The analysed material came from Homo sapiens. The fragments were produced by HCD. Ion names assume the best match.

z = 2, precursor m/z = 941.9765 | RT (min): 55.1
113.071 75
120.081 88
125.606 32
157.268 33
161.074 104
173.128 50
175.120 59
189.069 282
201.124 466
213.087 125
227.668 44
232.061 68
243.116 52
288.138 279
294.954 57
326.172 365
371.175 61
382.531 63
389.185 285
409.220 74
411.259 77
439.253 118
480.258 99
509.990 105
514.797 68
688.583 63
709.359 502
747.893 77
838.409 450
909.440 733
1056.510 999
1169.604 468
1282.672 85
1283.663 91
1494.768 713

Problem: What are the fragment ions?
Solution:
mz,ion
175.120,y1
409.220,y3
480.258,y4
709.359,y7
838.409,y8
909.440,y9
1056.510,y10
1169.604,y11
1282.672,y12
1494.768,y14
747.893,y14++
189.069,b2
288.138,b3
389.185,b4
371.175,b4-H2O
161.074,a2
173.128,internal VT-CO
201.124,internal VT
213.087,internal PD
326.172,internal PDL
439.253,internal PDLL
120.081,imm. F

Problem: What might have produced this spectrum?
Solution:
  GMVTPDLLFAEGTAAYAR: near certain

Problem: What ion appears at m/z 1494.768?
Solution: m/z 1494.768 represents y14, namely the last 14 residues (PDLLFAEGTAAYAR), charge 1+.

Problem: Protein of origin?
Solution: Prolyl 3-hydroxylase 1 (P3H1, Q32P28), residues 31 to 48.

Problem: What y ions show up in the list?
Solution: y1, y3, y4, y7, y8, y9, y10, y11, y12 and y14.

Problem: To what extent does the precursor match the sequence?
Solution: The deviation from the calculated m/z of 941.9720 is +4.8 ppm.